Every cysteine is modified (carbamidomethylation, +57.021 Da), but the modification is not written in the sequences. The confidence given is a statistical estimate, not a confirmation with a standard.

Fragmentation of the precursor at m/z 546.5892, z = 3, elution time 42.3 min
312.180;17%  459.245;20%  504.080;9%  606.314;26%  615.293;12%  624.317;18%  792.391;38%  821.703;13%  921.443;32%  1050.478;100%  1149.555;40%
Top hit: NYNPVEEWFFHR
Confidence: 0.99
PTMs: none
Error: +2.1 ppm
Share of listed intensity explained: 88%
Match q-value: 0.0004
Fragment assignments: 312.180 = y2, 459.245 = y3, 606.314 = y4, 615.293 = y9-NH3²⁺, 792.391 = y5, 921.443 = y6, 1050.478 = y7, 1149.555 = y8

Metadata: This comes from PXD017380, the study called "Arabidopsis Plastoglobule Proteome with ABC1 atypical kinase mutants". This one is from Arabidopsis thaliana. Experimental condition: strain: Col-0; time: 2.5 weeks growth; medium: soil, 16 hour photoperiod. The proteins underwent trypsin digestion. For these measurements the instrument was Q Exactive.